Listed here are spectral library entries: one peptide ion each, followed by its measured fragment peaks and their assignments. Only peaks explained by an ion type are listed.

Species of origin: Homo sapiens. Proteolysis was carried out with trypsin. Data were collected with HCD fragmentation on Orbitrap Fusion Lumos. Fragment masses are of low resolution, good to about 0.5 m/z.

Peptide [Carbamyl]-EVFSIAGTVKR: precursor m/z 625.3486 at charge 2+
[
* (120.12, 14) (Imm-F)
* (173.07, 56) (b1)
* (175.13, 16) (y1)
* (272.13, 78) (b2)
* (316.16, 7) (y6²⁺)
* (372.81, 7) (y7²⁺)
* (416.33, 13) (y8²⁺)
* (419.24, 28) (b3)
* (488.28, 40) (b4-H2O)
* (489.85, 48) (y9²⁺)
* (503.41, 8) (y4)
* (506.28, 17) (b4)
* (539.41, 31) (y10²⁺)
* (560.42, 59) (y5)
* (561.42, 10) (y5 M+1)
* (601.38, 21) (b5-H2O)
* (616.38, 9) (parent-H2O²⁺)
* (631.46, 99) (y6)
* (632.40, 28) (y6 M+1)
* (744.50, 44) (y7)
* (745.45, 12) (y7 M+1)
* (831.52, 100) (y8)
* (832.51, 25) (y8 M+1)
* (978.56, 78) (y9)
* (979.57, 28) (y9 M+1)
* (1077.64, 14) (y10)
* (1078.55, 7) (y10 M+1)
]
Posterior probability: 90%